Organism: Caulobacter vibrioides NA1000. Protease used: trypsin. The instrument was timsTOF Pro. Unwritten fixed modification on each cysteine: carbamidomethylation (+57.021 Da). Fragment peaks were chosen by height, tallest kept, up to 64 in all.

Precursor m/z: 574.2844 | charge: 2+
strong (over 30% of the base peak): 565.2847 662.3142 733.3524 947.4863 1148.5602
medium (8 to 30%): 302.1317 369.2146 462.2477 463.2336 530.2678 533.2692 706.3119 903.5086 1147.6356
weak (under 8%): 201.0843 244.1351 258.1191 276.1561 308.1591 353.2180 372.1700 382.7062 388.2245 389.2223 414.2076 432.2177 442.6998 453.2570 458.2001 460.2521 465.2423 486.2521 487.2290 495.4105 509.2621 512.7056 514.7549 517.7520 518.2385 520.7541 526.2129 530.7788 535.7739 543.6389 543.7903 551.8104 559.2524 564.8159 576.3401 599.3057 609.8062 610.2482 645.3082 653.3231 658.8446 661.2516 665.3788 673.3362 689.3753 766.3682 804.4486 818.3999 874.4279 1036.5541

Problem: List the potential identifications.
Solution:
  AETLAEAWEK	99%

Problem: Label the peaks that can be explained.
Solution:
733.3524,y6
947.4863,y8
662.3142,y5
565.2847,precursor-H2O++
533.2692,y4
302.1317,b3
201.0843,b2
458.2001,internal AEAW
276.1561,y2
486.2521,b5
465.2423,y8-H2O++

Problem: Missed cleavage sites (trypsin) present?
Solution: No missed sites.

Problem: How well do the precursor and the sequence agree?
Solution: The error is -1.3 ppm, given a calculated m/z of 574.2851.

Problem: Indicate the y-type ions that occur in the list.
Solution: y2, y4, y5, y6 and y8.